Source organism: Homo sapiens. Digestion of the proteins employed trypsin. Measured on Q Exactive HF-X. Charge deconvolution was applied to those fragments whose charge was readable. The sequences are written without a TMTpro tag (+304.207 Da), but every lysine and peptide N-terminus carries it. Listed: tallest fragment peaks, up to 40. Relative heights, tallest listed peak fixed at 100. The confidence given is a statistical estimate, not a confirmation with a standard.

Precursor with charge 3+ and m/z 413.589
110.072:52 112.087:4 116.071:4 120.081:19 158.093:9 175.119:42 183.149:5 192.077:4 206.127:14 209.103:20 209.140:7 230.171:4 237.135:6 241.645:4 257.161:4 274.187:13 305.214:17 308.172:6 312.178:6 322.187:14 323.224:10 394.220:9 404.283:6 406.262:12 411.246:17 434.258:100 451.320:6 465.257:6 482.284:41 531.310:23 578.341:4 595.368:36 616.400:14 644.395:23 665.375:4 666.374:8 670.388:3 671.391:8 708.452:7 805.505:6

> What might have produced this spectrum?
EPLLAHVR, probability 99%

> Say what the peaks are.
175.119  y1
274.187  y2
411.246  y3
206.127  y3^2+
482.284  y4
241.645  y4^2+
595.368  y5
708.452  y6
805.505  y7
434.258  b1
531.310  b2
644.395  b3
158.093  y1-NH3
257.161  y2-NH3
394.220  y3-NH3
465.257  y4-NH3
578.341  y5-NH3
406.262  a1
616.400  a3
209.103  int AH
209.140  int HV-CO
237.135  int HV
308.172  int AHV
322.187  int LAH
110.072  imm H
112.087  imm R-NH3
305.214  cleaved tag

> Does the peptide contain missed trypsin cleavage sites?
No, none.